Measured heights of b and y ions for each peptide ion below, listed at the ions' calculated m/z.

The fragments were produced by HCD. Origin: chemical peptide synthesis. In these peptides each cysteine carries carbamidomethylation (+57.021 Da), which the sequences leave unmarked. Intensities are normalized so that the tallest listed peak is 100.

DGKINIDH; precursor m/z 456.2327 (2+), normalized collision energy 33
picco 156.077: 100 y1
picco 173.056: 5 b2
picco 271.104: 57 y2
picco 301.151: 16 b3
picco 370.208: 11 y6^2
picco 384.188: 17 y3
picco 398.719: 24 y7^2
picco 414.235: 23 b4
picco 498.231: 36 y4
picco 528.278: 11 b5
picco 611.315: 61 y5
picco 641.362: 8 b6
picco 756.389: 11 b7

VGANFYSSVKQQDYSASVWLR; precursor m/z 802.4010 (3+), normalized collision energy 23
picco 342.177: 20 b4
picco 474.282: 10 y3
picco 489.246: 20 b5
picco 652.309: 10 b6
picco 660.383: 20 y5
picco 712.844: 20 b13^2
picco 731.420: 20 y6
picco 740.881: 30 y12^2
picco 790.415: 10 y13^2
picco 794.376: 20 b14^2
picco 818.452: 30 y7
picco 833.931: 10 y14^2
picco 877.447: 70 y15^2
picco 958.979: 100 y16^2
picco 981.515: 20 y8
picco 1032.513: 40 y17^2
picco 1089.534: 20 y18^2
picco 1096.542: 20 y9
picco 1153.564: 10 y20^2

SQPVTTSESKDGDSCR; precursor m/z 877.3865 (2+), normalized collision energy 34
picco 175.119: 6 y1
picco 216.098: 56 b2
picco 313.151: 10 b3
picco 335.150: 3 y2
picco 412.219: 4 b4
picco 422.182: 42 y3
picco 462.696: 1 y8^2
picco 537.209: 2 y4
picco 570.733: 4 y10^2
picco 594.230: 48 y5
picco 621.257: 6 y11^2
picco 671.781: 34 y12^2
picco 709.257: 21 y6
picco 721.315: 9 y13^2
picco 769.841: 100 y14^2
picco 837.352: 11 y7
picco 924.384: 29 y8
picco 1053.427: 14 y9
picco 1140.459: 29 y10
picco 1160.543: 1 b11
picco 1241.506: 30 y11
picco 1332.591: 1 b13
picco 1342.554: 45 y12
picco 1441.622: 9 y13
picco 1538.675: 34 y14

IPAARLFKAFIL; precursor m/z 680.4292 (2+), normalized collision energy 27
picco 132.102: 3 y1
picco 211.144: 6 b2
picco 245.186: 13 y2
picco 282.181: 3 b3
picco 353.218: 2 b4
picco 392.254: 3 y3
picco 449.287: 6 b8^2
picco 484.806: 11 b9^2
picco 509.319: 3 b5
picco 558.340: 100 b10^2
picco 591.386: 5 y5
picco 614.882: 91 b11^2
picco 622.404: 3 b6
picco 623.887: 35 y11^2
picco 769.472: 15 b7
picco 897.567: 15 b8
picco 968.604: 13 b9
picco 1078.677: 2 y9
picco 1115.672: 23 b10
picco 1149.714: 4 y10
picco 1246.767: 2 y11

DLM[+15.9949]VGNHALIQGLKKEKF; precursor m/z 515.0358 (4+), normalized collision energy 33
picco 166.086: 71 y1
picco 229.118: 59 b2
picco 276.163: 1 y4^2
picco 294.181: 19 y2
picco 340.211: 6 y5^2
picco 376.154: 33 b3
picco 392.176: 2 b7^2
picco 396.753: 3 y6^2
picco 423.224: 5 y3
picco 425.263: 8 y7^2
picco 471.286: 17 y12^3
picco 475.222: 2 b4
picco 489.293: 13 y8^2
picco 509.300: 9 y13^3
picco 528.307: 66 y14^3
picco 545.835: 13 y9^2
picco 551.319: 13 y4
picco 561.330: 100 y15^3
picco 602.377: 17 y10^2
picco 610.342: 84 y16^3
picco 637.895: 21 y11^2
picco 679.414: 8 y5
picco 706.425: 13 y12^2
picco 763.446: 5 y13^2
picco 791.957: 26 y14^2
picco 841.491: 7 y15^2
picco 849.519: 13 y7
picco 977.578: 4 y8
picco 1090.662: 2 y9

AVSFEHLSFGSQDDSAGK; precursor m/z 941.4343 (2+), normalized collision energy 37
picco 147.113: 34 y1
picco 171.113: 51 b2
picco 204.134: 100 y2
picco 258.145: 35 b3
picco 275.171: 48 y3
picco 362.203: 63 y4
picco 405.213: 5 b4
picco 477.230: 42 y5
picco 534.256: 15 b5
picco 592.257: 33 y6
picco 671.315: 76 b6
picco 674.810: 10 y13^2
picco 720.316: 13 y7
picco 784.399: 41 b7
picco 807.348: 15 y8
picco 856.382: 4 y16^2
picco 864.369: 37 y9
picco 871.431: 19 b8
picco 1011.438: 26 y10
picco 1018.499: 7 b9
picco 1075.521: 9 b10
picco 1098.470: 66 y11
picco 1211.554: 27 y12
picco 1348.613: 16 y13

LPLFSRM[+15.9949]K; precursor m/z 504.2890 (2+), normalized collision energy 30
picco 147.113: 2 y1
picco 211.144: 23 b2
picco 294.148: 1 y2
picco 324.228: 4 b3
picco 342.679: 2 y5^2
picco 399.221: 6 y6^2
picco 447.747: 100 y7^2
picco 537.281: 10 y4
picco 684.350: 30 y5
picco 797.434: 27 y6
picco 894.487: 12 y7

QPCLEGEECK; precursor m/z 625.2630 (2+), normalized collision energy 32
picco 147.113: 18 y1
picco 226.119: 3 b2
picco 307.143: 67 y2
picco 386.149: 3 b3
picco 436.186: 19 y3
picco 512.707: 4 y8^2
picco 561.234: 12 y9^2
picco 565.229: 9 y4
picco 622.250: 100 y5
picco 751.293: 75 y6
picco 864.377: 33 y7
picco 1024.407: 37 y8
picco 1103.413: 6 b9
picco 1121.460: 3 y9

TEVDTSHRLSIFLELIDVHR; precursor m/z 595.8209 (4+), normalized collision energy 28
picco 175.119: 10 y1
picco 206.127: 6 y3^2
picco 231.098: 57 b2
picco 263.640: 6 y4^2
picco 312.178: 11 y2
picco 320.182: 18 y5^2
picco 330.166: 5 b3
picco 376.724: 14 y6^2
picco 411.246: 23 y3
picco 441.246: 3 y7^2
picco 463.720: 1 b8^2
picco 497.788: 4 y8^2
picco 526.273: 93 y4
picco 543.614: 5 b14^3
picco 563.778: 8 b10^2
picco 571.322: 5 y9^2
picco 620.320: 14 b11^2
picco 639.357: 61 y5
picco 646.030: 9 y16^3
picco 684.373: 24 y17^3
picco 693.854: 41 b12^2
picco 717.395: 86 y18^3
picco 750.396: 27 b13^2
picco 752.441: 32 y6
picco 760.410: 10 y19^3
picco 814.918: 100 b14^2
picco 871.460: 26 b15^2
picco 874.502: 3 y14^2
picco 881.484: 21 y7
picco 968.542: 2 y16^2
picco 985.515: 4 b17^2
picco 994.568: 6 y8
picco 1141.636: 2 y9
picco 1239.633: 1 b11

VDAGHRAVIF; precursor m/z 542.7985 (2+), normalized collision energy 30
picco 166.086: 27 y1
picco 215.103: 23 b2
picco 279.170: 24 y2
picco 286.140: 3 b3
picco 318.664: 2 b6^2
picco 343.161: 1 b4
picco 354.183: 37 b7^2
picco 371.722: 5 y6^2
picco 400.232: 6 y7^2
picco 403.717: 100 b8^2
picco 435.751: 28 y8^2
picco 460.259: 54 b9^2
picco 480.220: 2 b5
picco 493.264: 26 y9^2
picco 605.377: 7 y5
picco 636.321: 3 b6
picco 707.358: 13 b7
picco 742.436: 8 y6
picco 799.457: 16 y7
picco 806.427: 42 b8
picco 870.494: 19 y8
picco 919.511: 12 b9
picco 985.521: 13 y9

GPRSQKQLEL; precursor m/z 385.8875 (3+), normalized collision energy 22
picco 132.102: 36 y1
picco 261.145: 2 y2
picco 311.183: 2 b3
picco 327.688: 3 b6^2
picco 391.717: 12 b7^2
picco 398.215: 1 b4
picco 448.259: 42 b8^2
picco 501.291: 3 y8^2
picco 512.780: 100 b9^2
picco 526.273: 7 b5
picco 630.382: 2 y5
picco 654.368: 4 b6
picco 782.427: 2 b7

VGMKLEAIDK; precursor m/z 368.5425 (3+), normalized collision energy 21
picco 147.113: 3 y1
picco 157.097: 3 b2
picco 262.140: 4 y2
picco 375.224: 2 y3
picco 408.745: 9 y7^2
picco 446.261: 4 y4
picco 474.265: 11 y8^2
picco 502.776: 100 y9^2
picco 575.304: 4 y5
picco 688.388: 10 y6
picco 729.396: 2 b7
picco 816.483: 5 y7

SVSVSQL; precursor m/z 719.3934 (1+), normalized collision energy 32
picco 187.108: 100 b2
picco 260.160: 31 y2
picco 274.140: 76 b3
picco 347.193: 41 y3
picco 373.208: 10 b4

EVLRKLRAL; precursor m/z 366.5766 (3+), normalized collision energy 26
picco 132.102: 3 y1
picco 203.139: 2 y2
picco 236.666: 3 y4^2
picco 300.713: 2 y5^2
picco 313.703: 1 b5^2
picco 359.240: 19 y3
picco 370.245: 11 b6^2
picco 378.764: 62 y6^2
picco 435.306: 100 y7^2
picco 448.295: 3 b7^2
picco 472.324: 21 y4
picco 483.814: 38 b8^2
picco 484.840: 30 y8^2
picco 600.419: 10 y5